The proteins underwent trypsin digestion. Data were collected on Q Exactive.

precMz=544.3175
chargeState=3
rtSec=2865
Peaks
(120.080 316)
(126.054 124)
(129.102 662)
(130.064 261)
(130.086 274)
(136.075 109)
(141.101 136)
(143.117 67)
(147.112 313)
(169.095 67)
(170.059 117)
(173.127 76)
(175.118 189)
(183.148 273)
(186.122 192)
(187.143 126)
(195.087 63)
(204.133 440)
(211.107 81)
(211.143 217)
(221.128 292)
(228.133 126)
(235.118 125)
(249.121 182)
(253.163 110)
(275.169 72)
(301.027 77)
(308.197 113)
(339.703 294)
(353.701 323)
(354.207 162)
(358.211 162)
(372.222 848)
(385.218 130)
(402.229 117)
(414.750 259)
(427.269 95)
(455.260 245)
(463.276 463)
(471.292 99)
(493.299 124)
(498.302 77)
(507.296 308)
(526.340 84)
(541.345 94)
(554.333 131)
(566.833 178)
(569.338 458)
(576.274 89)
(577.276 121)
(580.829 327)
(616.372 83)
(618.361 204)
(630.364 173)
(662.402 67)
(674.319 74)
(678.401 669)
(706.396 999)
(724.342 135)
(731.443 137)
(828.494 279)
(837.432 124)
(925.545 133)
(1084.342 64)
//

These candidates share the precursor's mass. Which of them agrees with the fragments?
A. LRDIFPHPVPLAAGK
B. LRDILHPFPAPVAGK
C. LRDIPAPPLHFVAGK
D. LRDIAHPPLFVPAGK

The answer is D.

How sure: very strong
Fragment ions: b6 706.396, y4 372.222, a6 678.401, y1-H2O 129.102, y9++ 463.276, b5 569.338, y2 204.133, b10++ 580.829, b6++ 353.701, imm F 120.080, y1 147.112, b9++ 507.296, y8 828.494, y1-NH3 130.086, internal PL-CO 183.148, y8++ 414.750, internal PPLF 455.260, internal PL 211.143, y6 618.361, y2-H2O 186.122, b11++ 630.364, internal PLF 358.211, y7 731.443, internal PA-CO 141.101, y9 925.545, internal PPLFV 554.333, b3 385.218, internal HP 235.118, b7++ 402.229, internal PPL 308.197, b2-NH3 253.163, y5 471.292, a5 541.345, b4 498.302, y3 275.169, internal PA 169.095